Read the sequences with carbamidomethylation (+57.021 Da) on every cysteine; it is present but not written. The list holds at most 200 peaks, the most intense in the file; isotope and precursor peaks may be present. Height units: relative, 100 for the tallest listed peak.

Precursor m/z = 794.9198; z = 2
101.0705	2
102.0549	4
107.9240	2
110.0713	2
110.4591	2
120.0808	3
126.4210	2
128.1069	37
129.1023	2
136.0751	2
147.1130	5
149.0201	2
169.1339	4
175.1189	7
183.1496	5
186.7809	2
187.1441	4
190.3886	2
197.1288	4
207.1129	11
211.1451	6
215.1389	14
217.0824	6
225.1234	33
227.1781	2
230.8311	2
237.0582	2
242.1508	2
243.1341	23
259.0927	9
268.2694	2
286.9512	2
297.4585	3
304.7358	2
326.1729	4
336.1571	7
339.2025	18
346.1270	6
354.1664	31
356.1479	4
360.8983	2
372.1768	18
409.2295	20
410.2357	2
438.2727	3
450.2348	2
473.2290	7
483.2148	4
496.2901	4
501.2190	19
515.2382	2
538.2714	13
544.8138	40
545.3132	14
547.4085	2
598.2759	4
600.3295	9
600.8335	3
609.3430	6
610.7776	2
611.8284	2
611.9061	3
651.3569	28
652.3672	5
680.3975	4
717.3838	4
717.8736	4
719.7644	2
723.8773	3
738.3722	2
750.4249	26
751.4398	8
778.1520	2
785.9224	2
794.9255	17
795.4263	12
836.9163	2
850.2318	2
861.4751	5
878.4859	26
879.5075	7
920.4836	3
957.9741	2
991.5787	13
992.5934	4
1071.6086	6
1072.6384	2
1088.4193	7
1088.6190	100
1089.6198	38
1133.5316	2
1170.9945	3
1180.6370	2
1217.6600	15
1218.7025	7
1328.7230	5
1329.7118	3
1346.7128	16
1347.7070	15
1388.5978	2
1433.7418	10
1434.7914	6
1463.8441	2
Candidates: {"[Acetyl]-LSEEPLQVLEHPR": 0.99}
Molecular formula: C70H113N19O23 | Intensity explained: 79% | From protein: Endoplasmic reticulum aminopeptidase 1 (ERAP1, Q9NZ08) | Organism: Homo sapiens | Measured neutral mass: 1587.825 Da
Identified fragments:
| m/z | ion |
|---|---|
| 101.0705 | immonium Q |
| 102.0549 | immonium E |
| 110.0713 | immonium H |
| 128.1069 | a1 |
| 175.1189 | y1 |
| 183.1496 | PL-CO internal |
| 211.1451 | PL internal |
| 215.1389 | a2 |
| 217.0824 | SE internal |
| 225.1234 | b2-H2O |
| 242.1508 | LQ internal |
| 243.1341 | b2 |
| 259.0927 | EE internal |
| 339.2025 | PLQ internal |
| 346.1270 | SEE internal |
| 354.1664 | b3-H2O |
| 356.1479 | EEP internal |
| 372.1768 | b3 |
| 409.2295 | y3 |
| 410.2357 | y3 13C |
| 438.2727 | PLQV internal |
| 483.2148 | b4-H2O |
| 496.2901 | y8²⁺ |
| 501.2190 | b4 |
| 538.2714 | y4 |
| 544.8138 | y9²⁺ |
| 545.3132 | y9²⁺ 13C |
| 598.2759 | b5 |
| 600.3295 | y10-H2O²⁺ |
| 600.8335 | y10-H2O²⁺ 13C |
| 609.3430 | y10²⁺ |
| 651.3569 | y5 |
| 680.3975 | PLQVLE internal |
| 717.3838 | y12²⁺ |
| 750.4249 | y6 |
| 785.9224 | p-H2O²⁺ |
| 794.9255 | p²⁺ |
| 795.4263 | p²⁺ 13C |
| 878.4859 | y7 |
| 920.4836 | b8-H2O |
| 991.5787 | y8 |
| 1071.6086 | y9-NH3 |
| 1088.6190 | y9 |
| 1089.6198 | y9 13C |
| 1217.6600 | y10 |
| 1346.7128 | y11 |
| 1347.7070 | y11 13C |
| 1433.7418 | y12 |

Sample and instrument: Taxon: Homo sapiens. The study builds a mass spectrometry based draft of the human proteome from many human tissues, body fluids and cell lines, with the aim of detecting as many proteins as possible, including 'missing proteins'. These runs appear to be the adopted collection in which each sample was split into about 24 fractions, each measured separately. The sample was digested using trypsin. The spectra were recorded with HCD fragmentation.